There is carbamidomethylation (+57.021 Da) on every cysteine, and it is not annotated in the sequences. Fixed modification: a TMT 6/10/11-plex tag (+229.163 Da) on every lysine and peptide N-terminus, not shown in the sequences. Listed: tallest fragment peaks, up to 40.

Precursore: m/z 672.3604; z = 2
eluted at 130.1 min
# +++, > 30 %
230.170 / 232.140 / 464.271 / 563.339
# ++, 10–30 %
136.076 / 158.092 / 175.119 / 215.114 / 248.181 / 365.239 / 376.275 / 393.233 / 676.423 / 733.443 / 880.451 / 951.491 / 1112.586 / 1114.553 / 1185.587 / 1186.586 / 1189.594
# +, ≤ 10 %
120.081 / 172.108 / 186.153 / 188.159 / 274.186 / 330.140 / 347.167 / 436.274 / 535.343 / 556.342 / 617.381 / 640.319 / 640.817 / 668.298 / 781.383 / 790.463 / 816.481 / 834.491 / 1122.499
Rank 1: YAVIGTYDGR
Confidence in the match: confident
Chemical formula: C58[13C]4H95N14[15N]O18
Mass error: -1.6 ppm
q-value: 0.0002
Taxon: Homo sapiens
Neutral mass: 1342.706 Da
Order taken from the database: none
Assigned peaks: imm(Y) at 136.08, y1-NH3 at 158.09, y1 at 175.12, y2-NH3 at 215.11, intact tag at 230.17, y2 at 232.14, y3-NH3 at 330.14, y3 at 347.17, a1 at 365.24, b1 at 393.23, a2 at 436.27, b2 at 464.27, a3 at 535.34, b3 at 563.34, y6 at 668.30, b4 at 676.42, b5 at 733.44, y7 at 781.38, b6-H2O at 816.48, b6 at 834.49, y8 at 880.45, y9 at 951.49, b8 at 1112.59

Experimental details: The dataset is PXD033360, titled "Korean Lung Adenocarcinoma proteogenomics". This sample is of Homo sapiens origin. Experimental condition: material: lung tissue; clinical group: never-smoker lung adenocarcinoma without EGFR or ALK alteration; extract: tryptic peptides, high-pH reversed-phase fraction, global proteome; fraction: 24. Proteolytic enzyme: trypsin. Instrument: Q Exactive (fragmentation by HCD).